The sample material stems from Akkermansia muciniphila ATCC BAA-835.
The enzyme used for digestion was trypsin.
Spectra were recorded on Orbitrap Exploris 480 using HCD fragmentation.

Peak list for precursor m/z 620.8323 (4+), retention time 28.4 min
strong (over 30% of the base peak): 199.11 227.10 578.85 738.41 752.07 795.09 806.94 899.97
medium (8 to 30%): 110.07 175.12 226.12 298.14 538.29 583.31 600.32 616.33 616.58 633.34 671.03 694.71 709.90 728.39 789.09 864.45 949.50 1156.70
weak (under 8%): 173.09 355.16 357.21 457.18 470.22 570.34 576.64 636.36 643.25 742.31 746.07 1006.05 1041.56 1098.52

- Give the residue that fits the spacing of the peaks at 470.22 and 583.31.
  The residue matching the gap of 113.09 is leucine or isoleucine (L/I), residue mass 113.08.

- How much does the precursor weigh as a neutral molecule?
  2479.300 Da. Working: subtract the proton mass 1.00728 from the m/z, then multiply by 4.

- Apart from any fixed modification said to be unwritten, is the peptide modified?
  Modifications to report: none.

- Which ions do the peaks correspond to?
  110.07,imm(H)
173.09,int AT
175.12,y1
199.11,a2
227.10,b2
298.14,b3
357.21,int ATAL
457.18,int DHGF
470.22,b5
538.29,y14^3+
570.34,y10-NH3^2+
576.64,y15^3+
578.85,y10^2+
583.31,b6
600.32,y16^3+
616.33,precursor-H2O^4+
616.58,precursor-NH3^4+
633.34,y17^3+
636.36,y11^2+
671.03,y18^3+
694.71,y19^3+
709.90,y12^2+
728.39,y20^3+
738.41,y13^2+
752.07,y21^3+
795.09,y22^3+
806.94,y14^2+
864.45,y15^2+
899.97,y16^2+
949.50,y17^2+
1006.05,y18^2+
1041.56,y19^2+
1156.70,y10

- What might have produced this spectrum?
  {"PEATALVADHGFDPVYGARPLKR": 0.99}

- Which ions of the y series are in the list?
  y1, y10, y11, y12, y13, y14, y15, y16, y17, y18, y19, y20, y21 and y22.

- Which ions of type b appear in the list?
  b2, b3, b5 and b6.

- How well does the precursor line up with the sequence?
  Referenced to the computed m/z of 620.8316, the error is +1.2 ppm.

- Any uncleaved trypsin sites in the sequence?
  1 missed: after K22.